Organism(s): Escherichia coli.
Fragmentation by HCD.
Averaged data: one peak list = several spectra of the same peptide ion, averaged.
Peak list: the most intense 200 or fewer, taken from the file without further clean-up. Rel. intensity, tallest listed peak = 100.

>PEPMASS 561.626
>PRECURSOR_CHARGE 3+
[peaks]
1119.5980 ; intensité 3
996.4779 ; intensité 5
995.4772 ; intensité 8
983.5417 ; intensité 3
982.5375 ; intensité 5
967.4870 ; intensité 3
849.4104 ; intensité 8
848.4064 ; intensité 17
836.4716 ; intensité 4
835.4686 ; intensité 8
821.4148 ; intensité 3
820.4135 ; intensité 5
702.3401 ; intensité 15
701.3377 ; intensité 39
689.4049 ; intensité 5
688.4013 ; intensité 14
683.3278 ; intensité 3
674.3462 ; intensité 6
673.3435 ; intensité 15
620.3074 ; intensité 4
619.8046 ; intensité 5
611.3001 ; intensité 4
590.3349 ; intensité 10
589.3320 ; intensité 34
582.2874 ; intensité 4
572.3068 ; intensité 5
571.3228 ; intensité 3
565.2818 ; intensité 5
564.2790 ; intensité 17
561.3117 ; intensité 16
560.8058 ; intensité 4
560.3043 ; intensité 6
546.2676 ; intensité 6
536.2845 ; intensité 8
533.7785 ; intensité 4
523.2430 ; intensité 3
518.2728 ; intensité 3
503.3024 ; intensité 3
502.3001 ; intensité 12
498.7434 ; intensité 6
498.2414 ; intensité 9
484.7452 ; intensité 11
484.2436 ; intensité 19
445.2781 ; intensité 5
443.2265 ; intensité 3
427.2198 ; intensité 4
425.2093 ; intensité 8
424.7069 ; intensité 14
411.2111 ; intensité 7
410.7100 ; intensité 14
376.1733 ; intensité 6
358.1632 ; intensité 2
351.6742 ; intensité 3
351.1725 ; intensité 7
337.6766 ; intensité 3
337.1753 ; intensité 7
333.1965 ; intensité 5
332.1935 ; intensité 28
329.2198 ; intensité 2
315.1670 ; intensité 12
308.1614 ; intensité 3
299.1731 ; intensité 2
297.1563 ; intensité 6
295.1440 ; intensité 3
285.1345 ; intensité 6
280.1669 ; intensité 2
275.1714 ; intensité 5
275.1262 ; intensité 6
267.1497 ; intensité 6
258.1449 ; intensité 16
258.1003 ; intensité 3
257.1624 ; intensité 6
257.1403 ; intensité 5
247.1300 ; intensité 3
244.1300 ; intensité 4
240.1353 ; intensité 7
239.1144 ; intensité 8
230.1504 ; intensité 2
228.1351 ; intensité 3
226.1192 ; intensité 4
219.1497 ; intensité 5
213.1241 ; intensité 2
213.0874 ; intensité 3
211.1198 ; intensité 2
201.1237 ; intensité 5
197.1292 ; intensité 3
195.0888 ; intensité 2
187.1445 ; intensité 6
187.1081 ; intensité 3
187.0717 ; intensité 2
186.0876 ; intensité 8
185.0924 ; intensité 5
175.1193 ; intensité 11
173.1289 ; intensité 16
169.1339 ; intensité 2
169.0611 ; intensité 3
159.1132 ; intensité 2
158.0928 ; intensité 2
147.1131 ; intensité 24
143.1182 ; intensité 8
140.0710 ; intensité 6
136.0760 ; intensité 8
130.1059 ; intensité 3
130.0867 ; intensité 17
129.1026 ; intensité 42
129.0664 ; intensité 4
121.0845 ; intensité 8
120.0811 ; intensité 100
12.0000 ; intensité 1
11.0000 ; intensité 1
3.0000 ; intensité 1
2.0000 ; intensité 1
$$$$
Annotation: 147.11 y1, 275.17 y2, 332.19 y3, 445.28 y4, 502.30 y5, 589.33 y6, 688.40 y7, 835.47 y8, 982.54 y9, 1119.60 y10, 213.09 b2, 427.22 b4, 564.28 b5, 701.34 b6, 351.17 b6++, 848.41 b7, 424.71 b7++, 995.48 b8, 498.24 b8++, 619.80 b11++, 129.10 y1-H2O, 130.09 y1-NH3, 257.16 y2-H2O, 258.14 y2-NH3, 315.17 y3-NH3, 571.32 y6-H2O, 572.31 y6-NH3, 308.16 b3-H2O, 546.27 b5-H2O, 683.33 b6-H2O, 582.29 b10-H2O++, 185.09 a2, 536.28 a5, 673.34 a6, 820.41 a7, 967.49 a8, 158.09 GQ-CO internal, 159.11 VS-CO internal, 186.09 GQ internal, 187.11 VS internal, 211.12 TH-CO internal, 226.12 VSG-H2O internal, 228.14 GIG internal, 239.11 TH internal, 244.13 VSG internal, 247.13 HH-CO internal, 257.14 HF-CO internal, 267.15 FF-CO internal, 275.13 HH internal, 285.13 HF internal, 295.14 FF internal, 299.17 IGQ internal, 358.16 THH-H2O internal, 376.17 THH internal, 523.24 THHF internal, 120.08 imm(F), 121.08 imm(F) iso1, 130.11 y1-H2O iso1, 333.20 y3 iso1, 351.67 b6++ iso1, 425.21 b7++ iso1, 498.74 b8++ iso1, 503.30 y5 iso1, 565.28 b5 iso1, 590.33 y6 iso1, 620.31 b11++ iso1, 674.35 a6 iso1, 689.40 y7 iso1, 702.34 b6 iso1, 821.41 a7 iso1, 836.47 y8 iso1, 849.41 b7 iso1, 983.54 y9 iso1, 996.48 b8 iso1
Proposed peptide: E[-18.0106]TITHHFFVSGIGQK
Match confidence: confident
PTMs: cyclisation to pyroglutamate on E1
Share of listed intensity explained: 77%
Bond coverage: 12 of 14
From protein: Prophage lipoprotein Bor homolog (borD, P77330)
Protein's organism: Escherichia coli